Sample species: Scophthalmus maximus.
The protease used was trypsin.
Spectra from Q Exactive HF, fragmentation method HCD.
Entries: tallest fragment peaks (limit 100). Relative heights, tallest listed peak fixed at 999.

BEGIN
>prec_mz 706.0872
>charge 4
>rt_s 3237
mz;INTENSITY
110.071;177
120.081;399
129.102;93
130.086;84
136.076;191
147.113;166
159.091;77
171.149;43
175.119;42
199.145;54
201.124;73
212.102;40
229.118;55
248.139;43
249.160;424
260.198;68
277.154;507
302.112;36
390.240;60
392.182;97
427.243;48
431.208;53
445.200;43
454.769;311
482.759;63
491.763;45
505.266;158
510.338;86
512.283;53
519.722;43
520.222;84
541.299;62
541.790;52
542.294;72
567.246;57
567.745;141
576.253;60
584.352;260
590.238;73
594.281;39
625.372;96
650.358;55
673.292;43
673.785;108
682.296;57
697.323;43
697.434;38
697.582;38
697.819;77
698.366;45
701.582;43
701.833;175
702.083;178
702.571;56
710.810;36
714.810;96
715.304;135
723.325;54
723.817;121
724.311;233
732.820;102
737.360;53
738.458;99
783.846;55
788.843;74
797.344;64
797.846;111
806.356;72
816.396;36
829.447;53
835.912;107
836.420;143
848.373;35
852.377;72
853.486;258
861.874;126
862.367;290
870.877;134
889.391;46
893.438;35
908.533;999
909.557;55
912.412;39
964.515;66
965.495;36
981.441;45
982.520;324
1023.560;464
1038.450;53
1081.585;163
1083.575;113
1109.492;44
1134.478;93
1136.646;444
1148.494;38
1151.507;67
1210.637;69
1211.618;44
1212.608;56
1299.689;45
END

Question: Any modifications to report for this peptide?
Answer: Nope.

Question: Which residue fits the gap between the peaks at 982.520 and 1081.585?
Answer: The spacing comes out at 99.065. That corresponds to valine (V), residue mass 99.068.

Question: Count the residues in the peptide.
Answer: Length: 23 residues.

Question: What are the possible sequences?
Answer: QFEHLNHMNPDTFEVEDLDHLIK [0.99]

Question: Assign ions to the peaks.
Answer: 147.113 is y1; 260.198 is y2; 510.338 is y4; 625.372 is y5; 738.458 is y6; 853.486 is y7; 427.243 is y7 2+; 982.520 is y8; 491.763 is y8 2+; 1081.585 is y9; 541.299 is y9 2+; 1210.637 is y10; 835.912 is y14 2+; 1151.507 is b9; 576.253 is b9 2+; 682.296 is b11 2+; 732.820 is b12 2+; 806.356 is b13 2+; 870.877 is b14 2+; 129.102 is y1-H2O; 130.086 is y1-NH3; 964.515 is y8-H2O; 965.495 is y8-NH3; 482.759 is y8-H2O 2+; 889.391 is b7-NH3; 445.200 is b7-NH3 2+; 1134.478 is b9-NH3; 567.246 is b9-H2O 2+; 567.745 is b9-NH3 2+; 673.292 is b11-H2O 2+; 673.785 is b11-NH3 2+; 723.817 is b12-H2O 2+; 724.311 is b12-NH3 2+; 797.344 is b13-H2O 2+; 797.846 is b13-NH3 2+; 861.874 is b14-H2O 2+; 862.367 is b14-NH3 2+; 248.139 is a2; 701.582 is p-H2O 4+; 701.833 is p-NH3 4+; 201.124 is int EV-CO; 212.102 is int NP; 229.118 is int EV; 110.071 is immonium H; 120.081 is immonium F; 702.083 is p-NH3 4+ iso1; 836.420 is y14 2+ iso1